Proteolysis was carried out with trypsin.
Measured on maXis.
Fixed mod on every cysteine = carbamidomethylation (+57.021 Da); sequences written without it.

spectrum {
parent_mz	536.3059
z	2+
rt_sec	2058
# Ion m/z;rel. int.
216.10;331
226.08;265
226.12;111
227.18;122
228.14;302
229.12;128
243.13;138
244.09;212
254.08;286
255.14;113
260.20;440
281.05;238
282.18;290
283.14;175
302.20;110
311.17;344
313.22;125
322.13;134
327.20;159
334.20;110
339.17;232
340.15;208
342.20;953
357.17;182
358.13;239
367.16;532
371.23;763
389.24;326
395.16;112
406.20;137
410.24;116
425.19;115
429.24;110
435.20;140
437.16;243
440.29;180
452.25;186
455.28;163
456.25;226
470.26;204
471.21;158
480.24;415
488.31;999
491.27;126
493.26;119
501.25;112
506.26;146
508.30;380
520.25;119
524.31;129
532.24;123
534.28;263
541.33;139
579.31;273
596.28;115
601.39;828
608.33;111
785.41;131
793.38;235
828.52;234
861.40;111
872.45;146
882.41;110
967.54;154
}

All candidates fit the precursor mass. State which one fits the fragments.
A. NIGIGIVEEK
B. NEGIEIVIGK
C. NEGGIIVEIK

Answer: C, NEGGIIVEIK. Compare the matched b and y ions: 1 for A, 2 for B and 7 for C.

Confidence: 99%
Annotated peaks: a2 216.10, b2-H2O 226.08, internal GGI 228.14, b2 244.09, y2 260.20, internal IVE 342.20, b4 358.13, y3-H2O 371.23, y3 389.24, internal IIVE 455.28, y4 488.31, y5 601.39, y8 828.52